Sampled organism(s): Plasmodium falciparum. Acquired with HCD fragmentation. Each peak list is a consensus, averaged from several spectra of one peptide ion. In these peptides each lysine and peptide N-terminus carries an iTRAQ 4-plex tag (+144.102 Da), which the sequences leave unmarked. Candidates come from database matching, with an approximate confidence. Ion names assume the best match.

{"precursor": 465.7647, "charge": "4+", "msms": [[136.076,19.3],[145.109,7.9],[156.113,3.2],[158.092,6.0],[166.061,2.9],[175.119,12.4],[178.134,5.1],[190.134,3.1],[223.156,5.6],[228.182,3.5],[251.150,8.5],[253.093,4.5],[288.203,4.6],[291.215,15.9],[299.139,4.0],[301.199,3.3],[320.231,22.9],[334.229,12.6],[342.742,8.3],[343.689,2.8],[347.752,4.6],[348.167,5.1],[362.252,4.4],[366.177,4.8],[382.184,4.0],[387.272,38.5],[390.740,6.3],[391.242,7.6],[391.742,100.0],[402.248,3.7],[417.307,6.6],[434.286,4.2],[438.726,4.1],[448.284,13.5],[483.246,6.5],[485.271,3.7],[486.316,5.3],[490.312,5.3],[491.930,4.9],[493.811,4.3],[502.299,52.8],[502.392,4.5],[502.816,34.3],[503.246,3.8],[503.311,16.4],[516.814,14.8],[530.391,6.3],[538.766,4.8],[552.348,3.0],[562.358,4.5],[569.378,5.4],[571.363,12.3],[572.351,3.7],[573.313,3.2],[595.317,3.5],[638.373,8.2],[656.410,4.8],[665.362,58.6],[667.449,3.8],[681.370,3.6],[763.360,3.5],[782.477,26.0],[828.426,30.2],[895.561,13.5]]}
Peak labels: 175.119: y1 | 288.203: y2 | 387.272: y3 | 502.299: y4 | 665.362: y5 | 828.426: y6 | 483.246: y7 2+ | 417.307: b1 | 530.391: b2 | 667.449: b3 | 334.229: b3 2+ | 223.156: b3 3+ | 782.477: b4 | 391.742: b4 2+ | 895.561: b5 | 448.284: b5 2+ | 516.814: b6 2+ | 491.930: b9 3+ | 158.092: y1-NH3 | 485.271: y4-NH3 | 502.392: a2 | 251.150: IH internal | 253.093: HD internal | 366.177: IHD internal | 136.076: immonium Y | 145.109: tag ion
Call: KIHDLHYYDVLR
Confidence: 0.99
Modified residues: only the fixed ones; Calculated monoisotopic mass: 1859.0297 Da; Explained intensity: 65%; Residues the ladder does not order: none